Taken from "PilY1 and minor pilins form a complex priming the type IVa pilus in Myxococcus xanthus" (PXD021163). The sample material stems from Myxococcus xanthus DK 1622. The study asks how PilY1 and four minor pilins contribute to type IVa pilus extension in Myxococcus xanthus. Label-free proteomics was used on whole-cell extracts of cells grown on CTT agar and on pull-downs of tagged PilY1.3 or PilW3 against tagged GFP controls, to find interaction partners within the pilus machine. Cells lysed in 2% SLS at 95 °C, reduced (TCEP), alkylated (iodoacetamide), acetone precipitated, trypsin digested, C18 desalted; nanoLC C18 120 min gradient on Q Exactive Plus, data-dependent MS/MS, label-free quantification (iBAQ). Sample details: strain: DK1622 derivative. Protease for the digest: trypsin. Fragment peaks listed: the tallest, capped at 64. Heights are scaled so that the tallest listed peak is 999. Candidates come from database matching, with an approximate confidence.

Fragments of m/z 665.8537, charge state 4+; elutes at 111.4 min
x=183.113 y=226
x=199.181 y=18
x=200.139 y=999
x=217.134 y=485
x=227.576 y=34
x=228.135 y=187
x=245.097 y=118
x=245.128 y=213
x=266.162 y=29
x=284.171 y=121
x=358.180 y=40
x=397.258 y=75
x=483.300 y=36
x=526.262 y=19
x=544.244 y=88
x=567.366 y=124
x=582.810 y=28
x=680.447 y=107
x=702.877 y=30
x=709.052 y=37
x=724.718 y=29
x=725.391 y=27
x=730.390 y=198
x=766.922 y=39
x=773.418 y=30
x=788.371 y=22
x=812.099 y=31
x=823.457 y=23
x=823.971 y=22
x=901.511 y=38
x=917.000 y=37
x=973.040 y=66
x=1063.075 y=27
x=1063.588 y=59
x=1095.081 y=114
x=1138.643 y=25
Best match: NLPFPM(ox)LADIKHELC(cam)NALGILHK, low or NLPFPM(ox)LADLKHELC(cam)NALGILHK, low
Precursor neutral mass: 2659.386 Da
Explained peaks under the best match: a2 at 200.14, int. PF-CO at 217.13, b2 at 228.14, int. PM(ox) at 245.10, int. PF at 245.13, y2-H2O at 266.16, y2 at 284.17, int. PM(ox)L at 358.18, y3 at 397.26, int. PM(ox)LAD at 544.24, y5 at 567.37, y6 at 680.45, y12 2+ at 702.88, y19 3+ at 730.39, y13 2+ at 766.92, y14 2+ at 823.46, y17 2+ at 973.04, y19 2+ at 1095.08, y10 at 1138.64